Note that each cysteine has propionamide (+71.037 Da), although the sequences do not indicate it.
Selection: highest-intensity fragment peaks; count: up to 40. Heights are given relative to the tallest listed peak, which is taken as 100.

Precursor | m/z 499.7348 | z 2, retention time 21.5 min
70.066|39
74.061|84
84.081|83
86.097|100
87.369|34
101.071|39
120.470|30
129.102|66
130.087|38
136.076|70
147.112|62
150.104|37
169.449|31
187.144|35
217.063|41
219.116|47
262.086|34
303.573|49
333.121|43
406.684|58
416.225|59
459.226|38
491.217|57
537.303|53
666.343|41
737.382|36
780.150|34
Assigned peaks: 147.112: y(1) +K, 537.303: y(4) +LNY, 666.343: y(5) +E, 737.382: y(6) +A, 262.086: b(2) +M(+15.99)N, 333.121: b(3) +A, 129.102: y(1)-H2O, 130.087: y(1)-NH3, 491.217: precursor-NH3++, 84.081: K-NH3 immonium, 86.097: L/I immonium, 136.076: Y immonium
Possible sequences:
1. M(+15.99)NAELNYK, probability 99%
Modifications: oxidation on M1 | Calculated monoisotopic mass: 997.4539 Da | Error: +1.2 ppm | Share of listed intensity explained: 51% | Bond coverage: 4 of 7 | Source protein: Glycolipid transfer protein (GLTP, P68265) | Position in protein: 201-208 | Organism: Bos taurus | Neutral mass: 997.455 Da | Residues the ladder does not order: M1-N2, L5-Y7

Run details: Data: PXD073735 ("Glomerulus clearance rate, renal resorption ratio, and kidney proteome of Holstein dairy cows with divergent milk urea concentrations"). The sample is from Bos taurus. Recorded for this sample: strain: German Holstein; material: kidney cortex and medulla; medium: total mixed ration, 15% crude protein. The proteins had been digested by trypsin. Recorded on Q Exactive HF.